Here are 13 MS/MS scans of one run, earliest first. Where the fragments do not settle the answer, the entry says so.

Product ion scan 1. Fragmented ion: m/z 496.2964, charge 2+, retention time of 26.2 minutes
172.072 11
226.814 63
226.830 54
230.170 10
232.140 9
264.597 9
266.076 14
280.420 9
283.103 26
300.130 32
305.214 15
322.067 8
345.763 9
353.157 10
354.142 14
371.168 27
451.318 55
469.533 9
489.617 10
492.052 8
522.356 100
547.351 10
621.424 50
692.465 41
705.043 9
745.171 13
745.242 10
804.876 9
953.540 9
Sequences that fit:
1. NGQAVAK(tmtpro): very strong, 99%
PTMs: a TMTpro tag on K7 | Chemical formula: C36[13C]7H75N11[15N]2O13 | Species: Bdellovibrio bacteriovorus
Peak identities: 172.072 b2, 283.103 b3-NH3, 300.130 b3, 305.214 tag ion, 353.157 b4-H2O, 354.142 b4-NH3, 371.168 b4, 451.318 y1, 522.356 y2, 621.424 y3, 692.465 y4

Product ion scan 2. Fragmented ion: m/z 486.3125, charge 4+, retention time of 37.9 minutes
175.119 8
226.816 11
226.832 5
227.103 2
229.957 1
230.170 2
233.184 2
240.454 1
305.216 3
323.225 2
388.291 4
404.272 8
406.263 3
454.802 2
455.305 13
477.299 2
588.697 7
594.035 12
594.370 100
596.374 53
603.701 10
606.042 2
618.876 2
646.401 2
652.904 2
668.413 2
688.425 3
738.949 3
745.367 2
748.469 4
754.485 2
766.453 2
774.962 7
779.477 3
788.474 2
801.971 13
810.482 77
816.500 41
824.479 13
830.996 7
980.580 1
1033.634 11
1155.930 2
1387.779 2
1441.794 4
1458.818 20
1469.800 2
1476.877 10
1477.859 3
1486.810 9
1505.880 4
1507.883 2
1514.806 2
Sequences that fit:
1. (tmtpro)-TAK(tmtpro)PETVK(tmtpro)R: strong, 90%
PTMs: a TMTpro tag on the N-terminus, a TMTpro tag on K3 and a TMTpro tag on K8 | Chemical formula: C68[13C]21H155N17[15N]6O23
Peak identities: 175.119 y1, 305.216 tag ion, 404.272 y4²⁺, 406.263 b1, 455.305 b3²⁺, 477.299 b2, 618.876 b6²⁺, 668.413 b7²⁺, 1033.634 y6

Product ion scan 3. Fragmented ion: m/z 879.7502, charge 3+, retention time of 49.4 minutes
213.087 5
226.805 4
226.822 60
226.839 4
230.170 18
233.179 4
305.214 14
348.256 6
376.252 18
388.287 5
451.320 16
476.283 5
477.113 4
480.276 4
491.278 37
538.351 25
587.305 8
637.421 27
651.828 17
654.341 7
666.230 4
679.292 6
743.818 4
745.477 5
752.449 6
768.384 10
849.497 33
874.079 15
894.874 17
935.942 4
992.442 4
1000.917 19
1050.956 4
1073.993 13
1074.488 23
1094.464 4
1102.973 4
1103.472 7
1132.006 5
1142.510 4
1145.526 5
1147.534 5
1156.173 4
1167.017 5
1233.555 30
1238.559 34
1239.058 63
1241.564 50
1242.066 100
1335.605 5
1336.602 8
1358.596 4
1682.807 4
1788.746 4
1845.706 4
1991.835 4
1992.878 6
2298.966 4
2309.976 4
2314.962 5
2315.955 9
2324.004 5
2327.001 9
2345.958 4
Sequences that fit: no confident match

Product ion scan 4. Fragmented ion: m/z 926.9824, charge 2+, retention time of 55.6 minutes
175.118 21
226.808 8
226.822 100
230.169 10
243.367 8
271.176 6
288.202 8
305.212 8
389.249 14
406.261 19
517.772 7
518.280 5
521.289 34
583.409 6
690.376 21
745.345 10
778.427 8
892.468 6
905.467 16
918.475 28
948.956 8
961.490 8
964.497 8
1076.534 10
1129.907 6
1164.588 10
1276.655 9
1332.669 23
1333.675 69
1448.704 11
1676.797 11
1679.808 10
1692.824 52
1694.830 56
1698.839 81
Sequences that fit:
1. (tmtpro)-TN(deam)GSLNAAEATETLR: very strong, 99%
PTMs: a TMTpro tag on the N-terminus and deamidation on N2 | Chemical formula: C70[13C]7H130N20[15N]2O30
Peak identities: 175.118 y1, 271.176 y2-NH3, 288.202 y2, 305.212 tag ion, 389.249 y3, 406.261 b1, 521.289 b2, 690.376 y6, 778.427 b5, 892.468 b6, 961.490 y9, 1332.669 y13

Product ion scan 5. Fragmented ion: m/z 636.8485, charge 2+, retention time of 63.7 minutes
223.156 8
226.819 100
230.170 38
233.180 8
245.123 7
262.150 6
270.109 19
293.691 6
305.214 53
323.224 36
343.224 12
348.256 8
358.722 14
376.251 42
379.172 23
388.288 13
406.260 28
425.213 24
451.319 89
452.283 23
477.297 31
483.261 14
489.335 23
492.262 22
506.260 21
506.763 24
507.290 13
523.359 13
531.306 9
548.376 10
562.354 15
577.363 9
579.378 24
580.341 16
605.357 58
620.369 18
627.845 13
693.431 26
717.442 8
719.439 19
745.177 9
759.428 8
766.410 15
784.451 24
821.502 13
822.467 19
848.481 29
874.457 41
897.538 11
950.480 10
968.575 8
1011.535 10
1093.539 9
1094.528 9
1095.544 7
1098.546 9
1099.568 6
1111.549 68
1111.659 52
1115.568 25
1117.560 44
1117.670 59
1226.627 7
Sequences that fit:
1. (tmtpro)-W(ox)LVEYSR: weak, 40%
Peak identities: 245.123 y2-NH3, 262.150 y2, 305.214 tag ion, 425.213 y3, 507.290 b1, 620.369 b2, 627.845 p-H2O²⁺, 719.439 b3, 766.410 y6, 848.481 b4, 1011.535 b5

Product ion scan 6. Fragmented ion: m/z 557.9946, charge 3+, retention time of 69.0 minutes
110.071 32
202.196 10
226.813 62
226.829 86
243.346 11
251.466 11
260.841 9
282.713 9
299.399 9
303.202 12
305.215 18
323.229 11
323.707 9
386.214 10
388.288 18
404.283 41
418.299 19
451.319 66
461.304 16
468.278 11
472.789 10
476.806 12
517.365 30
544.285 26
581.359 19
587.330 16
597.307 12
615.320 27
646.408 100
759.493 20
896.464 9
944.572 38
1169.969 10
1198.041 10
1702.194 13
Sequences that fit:
1. (tmtpro)-VIELQGIAGTS(-h2o)AAR: moderate, 70%
2. (tmtpro)-VIELQGIAGT(-h2o)SAAR: very weak, 15%
These differ only in where the modification sits.
Peak identities for the first candidate: 305.215 tag ion, 386.214 y4, 404.283 b1, 517.365 b2, 544.285 y6, 597.307 y7-H2O, 615.320 y7, 646.408 b3, 759.493 b4, 896.464 y10-NH3, 944.572 b6

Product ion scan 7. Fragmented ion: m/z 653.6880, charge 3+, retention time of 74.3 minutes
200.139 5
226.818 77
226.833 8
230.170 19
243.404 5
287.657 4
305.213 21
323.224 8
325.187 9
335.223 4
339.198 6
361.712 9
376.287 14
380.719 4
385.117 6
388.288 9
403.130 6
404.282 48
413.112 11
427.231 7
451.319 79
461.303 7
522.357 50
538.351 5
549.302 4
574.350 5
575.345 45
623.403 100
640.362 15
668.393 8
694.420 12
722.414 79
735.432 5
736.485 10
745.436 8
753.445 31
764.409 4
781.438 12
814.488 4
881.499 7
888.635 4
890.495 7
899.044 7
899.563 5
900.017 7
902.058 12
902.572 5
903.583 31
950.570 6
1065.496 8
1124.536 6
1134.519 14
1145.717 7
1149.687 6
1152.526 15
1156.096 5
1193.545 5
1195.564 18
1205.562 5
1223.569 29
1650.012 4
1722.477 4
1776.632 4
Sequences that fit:
1. (tmtpro)-VGNFMD(-h2o)DSAITAK(tmtpro): weak, 40%
2. (tmtpro)-VGNFMDD(-h2o)SAITAK(tmtpro): weak, 40%
These differ only in where the modification sits.
Peak identities for the first candidate: 305.213 tag ion, 376.287 a1, 404.282 b1, 451.319 y1, 461.303 b2, 522.357 y2, 575.345 b3, 623.403 y3, 694.420 a4, 722.414 b4, 736.485 y4, 1065.496 b7, 1124.536 a8, 1134.519 b8-H2O, 1152.526 b8, 1195.564 a9, 1205.562 b9-H2O, 1223.569 b9

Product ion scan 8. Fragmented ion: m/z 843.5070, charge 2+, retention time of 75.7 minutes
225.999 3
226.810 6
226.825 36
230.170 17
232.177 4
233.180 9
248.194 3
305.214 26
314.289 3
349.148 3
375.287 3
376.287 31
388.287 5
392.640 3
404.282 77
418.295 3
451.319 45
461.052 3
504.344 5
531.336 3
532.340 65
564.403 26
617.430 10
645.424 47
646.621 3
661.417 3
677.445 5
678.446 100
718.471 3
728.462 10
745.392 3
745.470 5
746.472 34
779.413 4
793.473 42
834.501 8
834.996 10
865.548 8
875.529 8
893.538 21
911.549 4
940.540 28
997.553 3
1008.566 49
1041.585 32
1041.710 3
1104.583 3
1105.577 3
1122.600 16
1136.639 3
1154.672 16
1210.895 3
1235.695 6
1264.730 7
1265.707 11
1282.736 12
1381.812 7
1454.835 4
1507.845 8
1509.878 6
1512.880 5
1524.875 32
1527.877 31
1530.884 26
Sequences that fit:
1. (tmtpro)-VQLTFN(deam)NLK(tmtpro): moderate, 80%
2. (tmtpro)-VQITFN(deam)NLK(tmtpro): very weak, 15%
The I/L forms fit the peaks equally well.
Peak identities for the first candidate: 305.214 tag ion, 376.287 a1, 404.282 b1, 451.319 y1, 504.344 a2, 532.340 b2, 564.403 y2, 617.430 a3, 645.424 b3, 661.417 y3-NH3, 678.446 y3, 728.462 b4-H2O, 746.472 b4, 793.473 y4, 834.501 p-H2O²⁺, 834.996 p-NH3²⁺, 865.548 a5, 875.529 b5-H2O, 893.538 b5, 940.540 y5, 1008.566 b6, 1041.585 y6, 1105.577 b7-NH3, 1122.600 b7, 1154.672 y7, 1235.695 b8, 1264.730 y8-H2O, 1265.707 y8-NH3, 1282.736 y8

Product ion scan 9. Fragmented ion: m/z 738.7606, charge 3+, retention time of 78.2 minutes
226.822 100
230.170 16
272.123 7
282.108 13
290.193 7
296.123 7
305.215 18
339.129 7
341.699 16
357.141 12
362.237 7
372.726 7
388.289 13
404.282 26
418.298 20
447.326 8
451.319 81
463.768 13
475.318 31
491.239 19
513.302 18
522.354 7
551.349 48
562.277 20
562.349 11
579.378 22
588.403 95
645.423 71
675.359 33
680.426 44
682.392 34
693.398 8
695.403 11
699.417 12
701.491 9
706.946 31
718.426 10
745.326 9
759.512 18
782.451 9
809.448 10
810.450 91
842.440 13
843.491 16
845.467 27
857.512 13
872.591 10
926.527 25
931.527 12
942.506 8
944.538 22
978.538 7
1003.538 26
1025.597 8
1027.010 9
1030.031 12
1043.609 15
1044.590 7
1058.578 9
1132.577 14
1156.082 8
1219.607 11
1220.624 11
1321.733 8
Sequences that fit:
1. (tmtpro)-GILGPN(deam)SVLGASYTQK(tmtpro): very strong, 98%
PTMs: a TMTpro tag on the N-terminus, deamidation on N6 and a TMTpro tag on K16 | Chemical formula: C87[13C]14H166N20[15N]4O30
Peak identities: 290.193 y2²⁺, 305.215 tag ion, 357.141 internal GPN(deam)S, 362.237 b1, 447.326 a2, 451.319 y1, 475.318 b2, 562.349 y2-NH3, 579.378 y2, 588.403 b3, 645.423 b4, 680.426 y3, 843.491 y4, 857.512 b6, 926.527 b7-H2O, 944.538 b7, 1025.597 b8-H2O, 1043.609 b8, 1058.578 y7

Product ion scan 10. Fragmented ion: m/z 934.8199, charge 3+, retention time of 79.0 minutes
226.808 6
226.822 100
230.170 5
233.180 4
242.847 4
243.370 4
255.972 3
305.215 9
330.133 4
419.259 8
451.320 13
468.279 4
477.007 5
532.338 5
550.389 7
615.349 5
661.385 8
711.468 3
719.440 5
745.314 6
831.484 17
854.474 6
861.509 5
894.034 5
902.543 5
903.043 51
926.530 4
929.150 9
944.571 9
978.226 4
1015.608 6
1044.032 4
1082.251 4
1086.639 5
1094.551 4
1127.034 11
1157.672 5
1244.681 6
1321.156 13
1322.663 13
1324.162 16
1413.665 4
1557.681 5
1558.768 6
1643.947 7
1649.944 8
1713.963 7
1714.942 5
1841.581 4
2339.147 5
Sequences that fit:
1. (tmtpro)-YFTSLTNLPASTAGGNSEDVK(tmtpro) with a sodium ion in place of a proton (+21.982 Da); the site is not settled: weak, 40%
Peak identities: 305.215 tag ion, 451.320 y1, 468.279 b1, 550.389 y2, 615.349 b2, 929.150 p-NH3³⁺, 1044.032 y18²⁺, 1094.551 y19²⁺, 1244.681 b8, 1558.768 y13

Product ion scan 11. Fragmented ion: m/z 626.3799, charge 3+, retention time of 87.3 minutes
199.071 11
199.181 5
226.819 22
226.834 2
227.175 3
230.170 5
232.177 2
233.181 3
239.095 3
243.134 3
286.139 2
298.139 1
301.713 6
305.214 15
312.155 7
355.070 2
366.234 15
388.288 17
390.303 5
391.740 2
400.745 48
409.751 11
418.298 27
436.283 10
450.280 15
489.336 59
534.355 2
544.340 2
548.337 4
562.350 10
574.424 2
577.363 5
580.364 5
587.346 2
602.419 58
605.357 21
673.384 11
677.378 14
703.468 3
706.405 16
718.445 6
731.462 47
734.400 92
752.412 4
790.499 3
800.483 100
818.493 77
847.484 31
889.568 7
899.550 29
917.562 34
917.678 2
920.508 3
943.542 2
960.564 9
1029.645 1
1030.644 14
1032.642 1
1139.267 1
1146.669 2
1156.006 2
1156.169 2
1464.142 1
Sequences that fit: unknown

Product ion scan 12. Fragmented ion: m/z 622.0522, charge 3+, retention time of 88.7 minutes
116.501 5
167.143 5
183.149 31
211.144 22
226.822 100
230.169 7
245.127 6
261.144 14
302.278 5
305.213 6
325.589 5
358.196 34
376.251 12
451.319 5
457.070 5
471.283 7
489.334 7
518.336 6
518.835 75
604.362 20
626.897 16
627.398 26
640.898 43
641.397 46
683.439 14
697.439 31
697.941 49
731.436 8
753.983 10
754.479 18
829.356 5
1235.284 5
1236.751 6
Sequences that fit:
1. (tmtpro)-AIDK(tmtpro)PFLLPIE: very strong, 99%
PTMs: a TMTpro tag on the N-terminus and a TMTpro tag on K4 | Chemical formula: C77[13C]14H148N14[15N]4O22
Peak identities: 261.144 y2, 305.213 tag ion, 358.196 y3, 376.251 b1, 471.283 y4, 489.334 b2, 518.835 b4²⁺, 604.362 b3, 640.898 b6²⁺, 641.397 b6²⁺ isotope, 697.439 b7²⁺, 697.941 b7²⁺ isotope, 731.436 y6, 753.983 b8²⁺, 754.479 b8²⁺ isotope

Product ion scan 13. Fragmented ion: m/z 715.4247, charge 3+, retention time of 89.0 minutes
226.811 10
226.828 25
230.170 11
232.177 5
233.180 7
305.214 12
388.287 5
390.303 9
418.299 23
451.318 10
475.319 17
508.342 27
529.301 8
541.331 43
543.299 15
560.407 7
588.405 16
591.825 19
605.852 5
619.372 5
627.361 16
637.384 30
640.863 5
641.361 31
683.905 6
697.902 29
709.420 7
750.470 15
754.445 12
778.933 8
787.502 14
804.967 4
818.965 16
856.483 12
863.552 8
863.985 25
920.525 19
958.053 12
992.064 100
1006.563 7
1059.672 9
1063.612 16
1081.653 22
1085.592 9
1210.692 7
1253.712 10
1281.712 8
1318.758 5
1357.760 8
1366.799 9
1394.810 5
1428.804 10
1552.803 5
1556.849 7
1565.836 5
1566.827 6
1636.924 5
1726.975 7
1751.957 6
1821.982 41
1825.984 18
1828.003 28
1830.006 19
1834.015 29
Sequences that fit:
1. (tmtpro)-LGIQAFEPVLIEGK(tmtpro) plus a sodium ion in place of a proton (+21.982 Da), site not determined: strong, 90%
Peak identities: 305.214 tag ion, 390.303 a1, 418.299 b1, 451.318 y1, 475.319 b2, 508.342 y2, 560.407 a3, 588.405 b3, 605.852 y8²⁺, 619.372 y3-H2O, 637.384 y3, 709.420 p-H2O³⁺, 750.470 y4, 778.933 y11²⁺, 787.502 b5, 863.552 y5, 863.985 y13²⁺, 1059.672 y7, 1085.592 b7, 1210.692 y8, 1253.712 a9, 1281.712 b9, 1357.760 y9, 1366.799 a10, 1394.810 b10, 1428.804 y10, 1556.849 y11, 1636.924 b12, 1726.975 y13

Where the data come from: The proteins were cleaved with trypsin. Acquisition was done on Orbitrap Fusion Lumos.